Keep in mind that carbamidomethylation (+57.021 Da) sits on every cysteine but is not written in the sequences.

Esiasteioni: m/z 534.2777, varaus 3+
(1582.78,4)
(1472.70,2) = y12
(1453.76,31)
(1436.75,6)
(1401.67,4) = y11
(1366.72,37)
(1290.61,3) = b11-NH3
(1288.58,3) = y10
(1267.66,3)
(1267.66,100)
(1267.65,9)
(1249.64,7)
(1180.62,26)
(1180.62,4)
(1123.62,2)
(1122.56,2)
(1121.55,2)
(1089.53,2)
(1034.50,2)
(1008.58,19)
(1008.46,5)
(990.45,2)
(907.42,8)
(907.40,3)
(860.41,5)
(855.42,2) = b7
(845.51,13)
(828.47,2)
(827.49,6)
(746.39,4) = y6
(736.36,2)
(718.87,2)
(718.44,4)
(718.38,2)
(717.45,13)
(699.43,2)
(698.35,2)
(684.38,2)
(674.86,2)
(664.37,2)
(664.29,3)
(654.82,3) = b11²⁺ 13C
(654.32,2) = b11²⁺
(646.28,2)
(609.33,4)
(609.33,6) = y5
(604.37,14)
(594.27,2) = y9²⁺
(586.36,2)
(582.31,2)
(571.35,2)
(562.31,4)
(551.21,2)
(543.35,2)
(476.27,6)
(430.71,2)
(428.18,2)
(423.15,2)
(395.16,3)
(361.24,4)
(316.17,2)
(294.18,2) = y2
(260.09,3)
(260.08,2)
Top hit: KALTDYYHSLDFK, 90%
Chemical formula: C75H109N17O22
Calculated mass: 1599.7933 Da
Precursor error: +11.2 ppm
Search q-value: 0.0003
Neutral mass: 1599.811 Da

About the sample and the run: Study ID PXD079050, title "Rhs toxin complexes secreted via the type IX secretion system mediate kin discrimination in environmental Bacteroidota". The sample was sourced from Chryseobacterium nematophagum. Sample conditions: material: culture supernatant (secreted proteins); time: overnight culture; extract: TCA precipitation. Protease for the digest: trypsin. Instrument for these spectra: timsTOF HT.